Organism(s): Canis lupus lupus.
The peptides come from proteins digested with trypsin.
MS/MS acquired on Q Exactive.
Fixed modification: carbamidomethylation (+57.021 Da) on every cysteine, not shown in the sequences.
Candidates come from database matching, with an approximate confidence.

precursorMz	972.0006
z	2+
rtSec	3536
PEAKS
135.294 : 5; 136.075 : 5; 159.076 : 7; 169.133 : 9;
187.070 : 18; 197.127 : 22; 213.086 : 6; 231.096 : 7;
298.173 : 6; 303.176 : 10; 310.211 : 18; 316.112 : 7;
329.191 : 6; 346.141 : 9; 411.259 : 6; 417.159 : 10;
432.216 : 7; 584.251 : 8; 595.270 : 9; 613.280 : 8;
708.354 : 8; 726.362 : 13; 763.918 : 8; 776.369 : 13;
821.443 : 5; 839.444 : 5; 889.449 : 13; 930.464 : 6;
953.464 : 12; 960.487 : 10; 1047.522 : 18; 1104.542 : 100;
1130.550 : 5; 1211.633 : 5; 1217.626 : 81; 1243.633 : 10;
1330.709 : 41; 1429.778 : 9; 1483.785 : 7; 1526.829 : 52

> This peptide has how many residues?
Residues: 18.

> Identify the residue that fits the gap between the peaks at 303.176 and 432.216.
Measured gap 129.040 versus residue mass 129.043: a match to glutamate (E).

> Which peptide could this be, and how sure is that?
GEETPVIIGSALCALEQR
Confidence: 0.99

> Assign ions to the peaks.
y2 303.176; y3 432.216; y6 776.369; y7 889.449; y8 960.487; y9 1047.522; y10 1104.542; y11 1217.626; y12 1330.709; y13 1429.778; y14 1526.829; y14²⁺ 763.918; b2 187.070; b3 316.112; b4 417.159; b6 613.280; b7 726.362; b8 839.444; b6-H2O 595.270; b7-H2O 708.354; b8-H2O 821.443; a2 159.076; int. PV-CO 169.133; int. PV 197.127; int. ET-H2O 213.086; int. ET 231.096; int. TPV 298.173; int. PVI 310.211; int. TPVI 411.259

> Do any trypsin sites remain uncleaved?
Zero missed sites.